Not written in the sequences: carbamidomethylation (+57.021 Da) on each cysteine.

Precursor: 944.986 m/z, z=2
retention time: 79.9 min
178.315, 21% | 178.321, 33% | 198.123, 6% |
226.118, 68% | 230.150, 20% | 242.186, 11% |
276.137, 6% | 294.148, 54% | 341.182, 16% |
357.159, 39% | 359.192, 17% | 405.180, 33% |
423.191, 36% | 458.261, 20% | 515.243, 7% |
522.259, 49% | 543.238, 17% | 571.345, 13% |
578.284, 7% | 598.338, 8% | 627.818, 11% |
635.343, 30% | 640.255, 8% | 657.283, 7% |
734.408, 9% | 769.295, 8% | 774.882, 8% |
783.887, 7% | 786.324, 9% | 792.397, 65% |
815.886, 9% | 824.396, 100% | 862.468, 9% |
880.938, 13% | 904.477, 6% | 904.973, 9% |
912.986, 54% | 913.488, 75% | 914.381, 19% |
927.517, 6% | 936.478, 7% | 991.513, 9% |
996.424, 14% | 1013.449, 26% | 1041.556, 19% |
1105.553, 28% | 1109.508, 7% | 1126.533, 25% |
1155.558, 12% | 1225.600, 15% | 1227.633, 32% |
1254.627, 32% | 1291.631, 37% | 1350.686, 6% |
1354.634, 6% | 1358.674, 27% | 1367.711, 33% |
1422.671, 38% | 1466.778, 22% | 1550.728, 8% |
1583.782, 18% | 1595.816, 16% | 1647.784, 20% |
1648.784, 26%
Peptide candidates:
1. KLPQMWNEQVIVEM[+15.9949]K	0.99
Monoisotopic mass: 1887.9587 Da
Matched intensity: 84%
Residues the ladder does not order: M14-K15
Marked peaks: 198.123 (int PQ-CO) | 226.118 (int PQ) | 230.150 (y2-CH4SO) | 242.186 (b2) | 276.137 (y2-H2O) | 294.148 (y2) | 357.159 (int PQM) | 359.192 (y3-CH4SO) | 405.180 (y3-H2O) | 423.191 (y3) | 458.261 (y4-CH4SO) | 522.259 (y4) | 543.238 (int PQMW) | 571.345 (y5-CH4SO) | 578.284 (b9 2+) | 598.338 (b5) | 627.818 (b10 2+) | 635.343 (y5) | 657.283 (int PQMWN) | 734.408 (y6) | 786.324 (int PQMWNE) | 792.397 (y13-CH4SO 2+) | 815.886 (y13-NH3 2+) | 824.396 (y13 2+) | 862.468 (y7) | 880.938 (y14 2+) | 912.986 (p-CH4SO 2+) | 913.488 (p-CH4SO 2+ iso1) | 927.517 (y8-CH4SO) | 936.478 (p-NH3 2+) | 991.513 (y8) | 1041.556 (y9-CH4SO) | 1105.553 (y9) | 1155.558 (b9) | 1227.633 (y10-CH4SO) | 1254.627 (b10) | 1291.631 (y10) | 1350.686 (b11-NH3) | 1358.674 (y11-CH4SO) | 1367.711 (b11) | 1422.671 (y11) | 1466.778 (b12) | 1550.728 (y12) | 1583.782 (y13-CH4SO) | 1595.816 (b13) | 1647.784 (y13) | 1648.784 (y13 iso1)

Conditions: Sample conditions: organism: Homo sapiens; method: Orbitrap Fusion Lumos, trypsin digest, EThcD. The protein sample was treated with trypsin for digestion. Precursors were fragmented using HCD.